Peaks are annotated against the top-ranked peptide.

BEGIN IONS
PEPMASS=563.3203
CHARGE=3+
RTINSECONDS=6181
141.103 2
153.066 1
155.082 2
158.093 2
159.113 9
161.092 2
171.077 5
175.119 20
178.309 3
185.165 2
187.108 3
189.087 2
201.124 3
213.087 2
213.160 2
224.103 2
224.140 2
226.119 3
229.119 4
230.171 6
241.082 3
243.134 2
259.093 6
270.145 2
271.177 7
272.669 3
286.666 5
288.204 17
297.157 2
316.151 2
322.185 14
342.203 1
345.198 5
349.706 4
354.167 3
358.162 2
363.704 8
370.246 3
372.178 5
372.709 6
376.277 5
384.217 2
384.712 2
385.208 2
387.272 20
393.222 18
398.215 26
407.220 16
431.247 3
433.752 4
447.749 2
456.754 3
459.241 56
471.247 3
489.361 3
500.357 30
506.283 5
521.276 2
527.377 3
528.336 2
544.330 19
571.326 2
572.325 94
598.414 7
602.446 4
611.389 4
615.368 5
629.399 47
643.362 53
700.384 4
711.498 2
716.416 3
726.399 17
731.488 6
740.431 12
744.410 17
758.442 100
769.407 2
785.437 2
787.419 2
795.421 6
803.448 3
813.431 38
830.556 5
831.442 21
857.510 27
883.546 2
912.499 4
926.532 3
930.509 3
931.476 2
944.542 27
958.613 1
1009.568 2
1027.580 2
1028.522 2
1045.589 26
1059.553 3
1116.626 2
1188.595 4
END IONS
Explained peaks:
  158.093 y1-NH3
  159.113 int(SV-CO)
  161.092 int(TS-CO)
  171.077 int(TS-H2O)
  175.119 y1
  185.165 int(LV-CO)
  187.108 int(SV)
  189.087 int(TS)
  201.124 int(VE-CO)
  213.160 int(LV)
  229.119 int(VE)
  230.171 intact tag
  241.082 int(EE-H2O)
  243.134 int(EL)
  259.093 int(EE)
  271.177 y2-NH3
  288.204 y2
  316.151 int(SVE)
  342.203 int(ELV)
  345.198 b1
  354.167 int(EEL-H2O)
  358.162 int(VEE)
  370.246 y3-NH3
  372.178 int(EEL)
  387.272 y3
  431.247 a2
  459.241 b2
  471.247 int(VEEL)
  500.357 y4
  544.330 a3
  572.325 b3
  611.389 y5-H2O
  615.368 a4
  629.399 y5
  643.362 b4
  716.416 a5
  726.399 b5-H2O
  740.431 y6-H2O
  744.410 b5
  758.442 y6
  803.448 a6
  813.431 b6-H2O
  831.442 b6
  857.510 y7
  912.499 b7-H2O
  926.532 y8-H2O
  930.509 b7
  944.542 y8
  1027.580 y9-H2O
  1045.589 y9
  1059.553 b8
  1116.626 y10
  1188.595 b9
Leading candidate: (+229.16)-DNLATSVEELVLR, probability 99%
Modified residues: a TMT 6/10/11-plex tag on the N-terminus
Precursor mass error: +2.1 ppm
Intensity explained: 79%
Backbone bonds with an ion: 12 of 12
Protein: Protein translocase subunit SECA1, chloroplastic (SECA1, Q9SYI0)

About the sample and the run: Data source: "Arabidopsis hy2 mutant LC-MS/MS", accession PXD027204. The sample analysed here came from Arabidopsis thaliana. Sample conditions: strain: Col-4; material: seedlings; genotype: wild type; medium: half-strength Murashige and Skoog, 1% sucrose, agar; fraction: 5. Digest: trypsin. MS2 spectra: HCD, acquired on Orbitrap Fusion Lumos.